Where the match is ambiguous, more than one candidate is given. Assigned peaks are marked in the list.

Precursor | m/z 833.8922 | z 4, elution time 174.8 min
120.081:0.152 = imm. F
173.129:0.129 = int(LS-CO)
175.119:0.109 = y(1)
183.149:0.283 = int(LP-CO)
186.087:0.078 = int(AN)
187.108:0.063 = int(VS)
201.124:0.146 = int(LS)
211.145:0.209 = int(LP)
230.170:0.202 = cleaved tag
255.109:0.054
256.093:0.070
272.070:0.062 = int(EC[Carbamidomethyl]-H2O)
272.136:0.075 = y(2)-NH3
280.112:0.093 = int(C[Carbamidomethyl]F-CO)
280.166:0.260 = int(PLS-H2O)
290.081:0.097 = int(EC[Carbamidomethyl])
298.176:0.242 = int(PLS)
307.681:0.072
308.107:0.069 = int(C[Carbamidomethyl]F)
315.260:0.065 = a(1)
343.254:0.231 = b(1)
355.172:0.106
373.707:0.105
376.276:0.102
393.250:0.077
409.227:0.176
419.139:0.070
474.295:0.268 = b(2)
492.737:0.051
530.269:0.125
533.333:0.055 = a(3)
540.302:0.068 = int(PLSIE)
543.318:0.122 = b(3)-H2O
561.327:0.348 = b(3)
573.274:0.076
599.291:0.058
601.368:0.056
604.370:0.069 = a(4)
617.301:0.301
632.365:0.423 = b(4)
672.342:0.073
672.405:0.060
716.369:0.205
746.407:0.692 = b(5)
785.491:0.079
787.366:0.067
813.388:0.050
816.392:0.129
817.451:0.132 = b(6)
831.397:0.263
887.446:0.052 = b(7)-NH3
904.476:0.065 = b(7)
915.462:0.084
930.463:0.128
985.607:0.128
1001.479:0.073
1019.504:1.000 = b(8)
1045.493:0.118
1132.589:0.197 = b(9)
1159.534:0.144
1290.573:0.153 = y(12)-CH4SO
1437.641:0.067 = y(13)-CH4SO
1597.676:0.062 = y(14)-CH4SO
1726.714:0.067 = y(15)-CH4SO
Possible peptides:
  [TMT6plex]-LMSANASDLPLSIEC[Carbamidomethyl]FM[Oxidation]NDVDVSGTMNR [toss-up, 45%]
  [TMT6plex]-LMSANASDLPLSIEC[Carbamidomethyl]FMNDVDVSGTM[Oxidation]NR [toss-up, 40%]
The fragments leave the site open.
Protein's organism: Homo sapiens

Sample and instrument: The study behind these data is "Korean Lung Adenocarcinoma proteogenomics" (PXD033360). The sample material stems from Homo sapiens. Conditions of this sample: material: lung tissue; clinical group: never-smoker lung adenocarcinoma without EGFR or ALK alteration; extract: tryptic peptides, high-pH reversed-phase fraction, global proteome; fraction: 5. The peptides come from proteins digested with trypsin. Acquired on Q Exactive with HCD.